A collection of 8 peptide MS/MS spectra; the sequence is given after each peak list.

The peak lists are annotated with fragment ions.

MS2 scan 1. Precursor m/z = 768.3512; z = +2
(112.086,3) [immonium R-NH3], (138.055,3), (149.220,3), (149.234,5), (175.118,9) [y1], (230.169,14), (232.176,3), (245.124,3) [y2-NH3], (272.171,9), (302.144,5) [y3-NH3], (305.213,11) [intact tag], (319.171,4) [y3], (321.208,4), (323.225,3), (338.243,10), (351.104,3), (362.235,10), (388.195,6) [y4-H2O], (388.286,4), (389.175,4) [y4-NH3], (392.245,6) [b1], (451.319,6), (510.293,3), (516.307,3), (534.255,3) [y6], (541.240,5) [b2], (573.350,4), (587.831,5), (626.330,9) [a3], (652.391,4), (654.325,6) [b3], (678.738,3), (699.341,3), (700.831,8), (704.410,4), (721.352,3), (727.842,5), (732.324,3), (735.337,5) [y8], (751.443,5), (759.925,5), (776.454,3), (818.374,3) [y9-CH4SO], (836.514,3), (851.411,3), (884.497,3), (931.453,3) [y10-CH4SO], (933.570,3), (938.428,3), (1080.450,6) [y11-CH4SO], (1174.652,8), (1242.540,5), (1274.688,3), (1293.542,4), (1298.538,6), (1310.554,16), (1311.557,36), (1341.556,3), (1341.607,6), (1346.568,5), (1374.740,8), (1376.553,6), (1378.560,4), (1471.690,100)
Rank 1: [+304.2071]-SC[+45.9877]IM[+15.9949]NSGASGSR (confidence 90%)

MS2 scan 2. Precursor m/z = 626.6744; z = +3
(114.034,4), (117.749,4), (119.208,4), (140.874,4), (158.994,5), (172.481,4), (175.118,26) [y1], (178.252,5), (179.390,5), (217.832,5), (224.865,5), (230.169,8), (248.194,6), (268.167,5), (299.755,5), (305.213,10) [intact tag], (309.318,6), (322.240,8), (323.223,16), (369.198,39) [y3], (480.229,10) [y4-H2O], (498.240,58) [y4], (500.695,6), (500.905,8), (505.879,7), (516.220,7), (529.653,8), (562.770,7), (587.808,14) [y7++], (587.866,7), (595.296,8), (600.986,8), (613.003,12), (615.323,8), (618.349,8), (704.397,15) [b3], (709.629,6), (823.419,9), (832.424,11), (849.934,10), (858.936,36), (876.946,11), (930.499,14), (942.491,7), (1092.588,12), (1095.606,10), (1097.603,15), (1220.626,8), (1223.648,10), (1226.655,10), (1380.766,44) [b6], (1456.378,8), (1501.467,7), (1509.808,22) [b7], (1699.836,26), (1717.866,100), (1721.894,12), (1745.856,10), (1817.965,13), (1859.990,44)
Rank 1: (+304.21)-QRDEK(+304.21)DEHGR (confidence 90%)

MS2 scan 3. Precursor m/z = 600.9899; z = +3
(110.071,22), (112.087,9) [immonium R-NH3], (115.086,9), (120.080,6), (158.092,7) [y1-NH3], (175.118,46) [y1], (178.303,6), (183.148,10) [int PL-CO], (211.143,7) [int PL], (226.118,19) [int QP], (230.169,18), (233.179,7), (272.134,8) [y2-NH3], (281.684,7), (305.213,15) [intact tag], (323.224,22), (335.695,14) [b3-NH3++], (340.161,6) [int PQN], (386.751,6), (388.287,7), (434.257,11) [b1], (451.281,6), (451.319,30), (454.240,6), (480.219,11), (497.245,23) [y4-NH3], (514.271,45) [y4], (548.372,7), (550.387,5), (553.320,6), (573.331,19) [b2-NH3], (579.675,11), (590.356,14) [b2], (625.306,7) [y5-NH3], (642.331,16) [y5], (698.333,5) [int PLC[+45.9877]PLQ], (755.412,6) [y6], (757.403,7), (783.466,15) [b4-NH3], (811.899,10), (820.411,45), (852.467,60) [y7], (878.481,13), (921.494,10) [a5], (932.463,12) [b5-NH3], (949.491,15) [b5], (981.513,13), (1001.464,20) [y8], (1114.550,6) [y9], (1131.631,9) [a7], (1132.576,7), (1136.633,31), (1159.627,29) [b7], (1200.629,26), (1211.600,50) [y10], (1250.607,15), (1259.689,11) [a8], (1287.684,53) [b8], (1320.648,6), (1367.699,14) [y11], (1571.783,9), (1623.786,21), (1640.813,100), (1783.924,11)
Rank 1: [+304.2071]-ERPLC[+45.9877]PLQPQNR (confidence 90%)

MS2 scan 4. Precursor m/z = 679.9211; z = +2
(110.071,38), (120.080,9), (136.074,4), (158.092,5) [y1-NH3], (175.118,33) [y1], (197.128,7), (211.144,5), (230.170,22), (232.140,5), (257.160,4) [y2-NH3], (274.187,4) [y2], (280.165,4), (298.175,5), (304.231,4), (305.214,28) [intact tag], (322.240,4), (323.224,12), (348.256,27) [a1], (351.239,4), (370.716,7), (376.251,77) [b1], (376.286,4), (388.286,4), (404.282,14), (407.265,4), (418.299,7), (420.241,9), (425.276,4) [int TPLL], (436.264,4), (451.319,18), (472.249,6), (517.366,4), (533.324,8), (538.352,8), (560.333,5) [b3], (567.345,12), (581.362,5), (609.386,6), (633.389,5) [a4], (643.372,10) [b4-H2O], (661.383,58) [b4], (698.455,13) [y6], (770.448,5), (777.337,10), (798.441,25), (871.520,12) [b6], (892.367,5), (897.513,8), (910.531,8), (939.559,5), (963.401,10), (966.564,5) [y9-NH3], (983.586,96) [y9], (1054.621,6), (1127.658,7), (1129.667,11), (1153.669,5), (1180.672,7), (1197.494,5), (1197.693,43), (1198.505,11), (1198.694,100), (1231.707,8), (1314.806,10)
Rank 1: (+304.21)-APSTPLLTVR (confidence 99%)

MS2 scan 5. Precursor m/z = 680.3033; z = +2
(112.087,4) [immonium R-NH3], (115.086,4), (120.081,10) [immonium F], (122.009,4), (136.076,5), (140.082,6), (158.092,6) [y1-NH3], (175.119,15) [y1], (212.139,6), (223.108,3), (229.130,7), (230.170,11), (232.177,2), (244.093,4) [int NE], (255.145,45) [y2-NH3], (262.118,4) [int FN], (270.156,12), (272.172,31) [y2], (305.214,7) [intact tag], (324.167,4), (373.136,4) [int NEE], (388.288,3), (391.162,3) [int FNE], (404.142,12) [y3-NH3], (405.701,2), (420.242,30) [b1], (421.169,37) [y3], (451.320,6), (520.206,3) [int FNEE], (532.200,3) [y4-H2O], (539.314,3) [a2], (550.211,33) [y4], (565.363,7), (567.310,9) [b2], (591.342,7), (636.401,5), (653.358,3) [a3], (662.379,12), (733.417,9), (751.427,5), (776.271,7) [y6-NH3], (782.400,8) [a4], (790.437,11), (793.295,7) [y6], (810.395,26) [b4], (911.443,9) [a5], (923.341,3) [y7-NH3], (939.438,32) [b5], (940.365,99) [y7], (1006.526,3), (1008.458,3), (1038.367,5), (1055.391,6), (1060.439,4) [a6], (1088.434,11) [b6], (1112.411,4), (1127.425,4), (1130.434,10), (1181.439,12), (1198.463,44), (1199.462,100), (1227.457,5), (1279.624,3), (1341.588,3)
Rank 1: [+304.2071]-DFNEEC[+45.9877]PR (confidence 90%)

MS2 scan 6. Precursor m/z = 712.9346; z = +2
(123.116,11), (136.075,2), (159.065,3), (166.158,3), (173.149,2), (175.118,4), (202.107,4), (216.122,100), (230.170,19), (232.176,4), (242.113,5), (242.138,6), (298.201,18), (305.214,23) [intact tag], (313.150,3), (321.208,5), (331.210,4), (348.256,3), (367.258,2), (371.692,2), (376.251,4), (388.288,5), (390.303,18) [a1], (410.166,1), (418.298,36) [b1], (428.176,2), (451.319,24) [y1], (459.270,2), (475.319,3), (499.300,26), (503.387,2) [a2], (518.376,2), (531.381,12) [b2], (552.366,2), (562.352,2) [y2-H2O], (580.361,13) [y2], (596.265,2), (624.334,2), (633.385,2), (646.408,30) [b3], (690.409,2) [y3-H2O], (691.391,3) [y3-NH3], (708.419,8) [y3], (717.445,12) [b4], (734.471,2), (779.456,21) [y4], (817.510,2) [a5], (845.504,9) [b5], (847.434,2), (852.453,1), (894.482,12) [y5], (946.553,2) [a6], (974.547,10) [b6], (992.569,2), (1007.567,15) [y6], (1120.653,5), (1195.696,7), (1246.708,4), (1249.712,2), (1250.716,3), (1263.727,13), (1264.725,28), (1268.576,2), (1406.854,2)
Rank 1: (+304.21)-IIDAQEK(+304.21) (confidence 99%)

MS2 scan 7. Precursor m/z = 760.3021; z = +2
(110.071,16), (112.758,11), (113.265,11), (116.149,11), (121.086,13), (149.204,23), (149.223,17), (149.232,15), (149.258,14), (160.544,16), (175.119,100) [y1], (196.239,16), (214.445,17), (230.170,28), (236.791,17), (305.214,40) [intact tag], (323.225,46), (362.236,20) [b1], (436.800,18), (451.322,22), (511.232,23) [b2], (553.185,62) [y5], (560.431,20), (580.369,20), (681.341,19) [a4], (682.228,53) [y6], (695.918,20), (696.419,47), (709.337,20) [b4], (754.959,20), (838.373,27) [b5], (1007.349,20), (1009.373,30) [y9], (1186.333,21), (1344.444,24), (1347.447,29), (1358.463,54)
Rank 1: [+304.2071]-GC[+45.9877]PTEEGC[+45.9877]GDR (confidence 90%)

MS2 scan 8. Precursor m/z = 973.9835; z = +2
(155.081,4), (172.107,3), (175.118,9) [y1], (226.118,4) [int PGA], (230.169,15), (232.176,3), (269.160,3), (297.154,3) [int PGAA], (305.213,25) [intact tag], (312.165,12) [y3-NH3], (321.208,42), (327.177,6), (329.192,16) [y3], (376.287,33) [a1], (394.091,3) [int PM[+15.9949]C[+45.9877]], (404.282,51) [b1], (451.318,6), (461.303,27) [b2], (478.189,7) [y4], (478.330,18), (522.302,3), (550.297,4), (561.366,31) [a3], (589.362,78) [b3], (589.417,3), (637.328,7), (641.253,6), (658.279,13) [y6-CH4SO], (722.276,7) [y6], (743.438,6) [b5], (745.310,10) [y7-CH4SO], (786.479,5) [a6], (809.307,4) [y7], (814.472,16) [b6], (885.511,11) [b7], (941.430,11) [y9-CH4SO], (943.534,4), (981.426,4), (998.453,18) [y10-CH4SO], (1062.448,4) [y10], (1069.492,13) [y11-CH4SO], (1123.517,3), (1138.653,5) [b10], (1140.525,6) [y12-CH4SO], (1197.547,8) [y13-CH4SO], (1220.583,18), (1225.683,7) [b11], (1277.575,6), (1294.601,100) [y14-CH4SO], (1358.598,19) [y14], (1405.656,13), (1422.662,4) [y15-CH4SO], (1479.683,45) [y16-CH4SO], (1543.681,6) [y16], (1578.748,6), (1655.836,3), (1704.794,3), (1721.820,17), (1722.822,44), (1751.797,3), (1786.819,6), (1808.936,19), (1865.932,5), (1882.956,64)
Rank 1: [+304.2071]-VGQPGAAGPVSPM[+15.9949]C[+45.9877]PGR (confidence 90%)

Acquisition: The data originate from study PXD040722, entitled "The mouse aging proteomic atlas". Sample: Mus musculus. The sample was digested using trypsin. MS used: Orbitrap Fusion Lumos.